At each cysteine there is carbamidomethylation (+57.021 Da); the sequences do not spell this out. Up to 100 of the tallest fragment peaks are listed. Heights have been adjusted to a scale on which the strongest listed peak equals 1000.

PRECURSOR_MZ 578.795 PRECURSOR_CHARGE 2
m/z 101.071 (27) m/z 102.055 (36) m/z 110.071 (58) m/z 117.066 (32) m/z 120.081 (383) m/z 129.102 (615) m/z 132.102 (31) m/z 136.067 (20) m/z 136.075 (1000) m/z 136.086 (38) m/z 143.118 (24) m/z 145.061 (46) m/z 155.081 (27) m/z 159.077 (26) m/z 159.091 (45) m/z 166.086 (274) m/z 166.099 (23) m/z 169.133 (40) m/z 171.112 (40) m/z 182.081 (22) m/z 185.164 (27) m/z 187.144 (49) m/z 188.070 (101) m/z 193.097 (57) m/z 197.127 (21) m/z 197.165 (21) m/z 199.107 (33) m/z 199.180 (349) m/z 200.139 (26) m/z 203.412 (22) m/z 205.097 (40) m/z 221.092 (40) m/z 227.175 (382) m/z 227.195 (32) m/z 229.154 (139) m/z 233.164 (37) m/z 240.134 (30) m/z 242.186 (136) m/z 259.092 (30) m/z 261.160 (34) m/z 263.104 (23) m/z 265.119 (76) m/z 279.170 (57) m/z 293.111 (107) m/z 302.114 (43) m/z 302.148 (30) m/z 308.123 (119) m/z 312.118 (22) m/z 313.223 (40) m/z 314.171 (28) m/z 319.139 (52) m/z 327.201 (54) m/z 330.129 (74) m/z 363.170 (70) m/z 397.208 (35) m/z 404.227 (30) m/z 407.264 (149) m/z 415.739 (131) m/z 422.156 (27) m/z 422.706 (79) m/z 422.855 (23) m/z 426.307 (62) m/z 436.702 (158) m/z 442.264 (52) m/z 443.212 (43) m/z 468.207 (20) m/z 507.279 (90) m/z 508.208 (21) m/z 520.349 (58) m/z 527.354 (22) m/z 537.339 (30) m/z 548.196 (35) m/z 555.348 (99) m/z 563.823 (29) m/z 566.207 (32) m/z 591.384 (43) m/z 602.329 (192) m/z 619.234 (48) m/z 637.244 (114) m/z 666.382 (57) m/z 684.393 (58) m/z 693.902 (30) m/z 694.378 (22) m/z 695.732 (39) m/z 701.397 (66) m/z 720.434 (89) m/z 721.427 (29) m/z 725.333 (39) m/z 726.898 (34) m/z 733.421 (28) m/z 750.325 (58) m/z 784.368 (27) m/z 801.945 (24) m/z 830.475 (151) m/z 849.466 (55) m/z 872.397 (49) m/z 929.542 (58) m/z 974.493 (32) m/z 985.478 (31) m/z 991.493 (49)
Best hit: SGYEEALKIF - firm, 99%
PTMs: none
Formula: C54H81N11O17
Intensity explained: 38%
Bonds covered: 8 of 9
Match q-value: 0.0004
Fragment ions:
102.055  immonium E
117.066  a2
120.081  immonium F
136.075  immonium Y
145.061  b2
166.086  y1
261.160  y2-H2O
279.170  y2
308.123  b3
312.118  internal EEA-H2O
313.223  internal ALK
314.171  internal EAL
330.129  internal EEA
407.264  y3
422.156  internal YEE
426.307  internal ALKI
442.264  internal EALK
443.212  internal EEAL
520.349  y4
548.196  b5-H2O
566.207  b5
591.384  y5
619.234  b6-H2O
637.244  b6
720.434  y6
750.325  b7
849.466  y7

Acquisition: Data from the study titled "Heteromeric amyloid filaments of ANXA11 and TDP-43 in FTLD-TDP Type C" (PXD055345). organism=Homo sapiens. Experimental condition: material: prefrontal cortex, sarkosyl-insoluble filament extract; clinical group: FTLD-TDP type C; extract: sarkosyl-insoluble, chymotrypsin digest; fraction: 5. The digestion used chymotrypsin. MS2 spectra: HCD, acquired on Q Exactive Plus.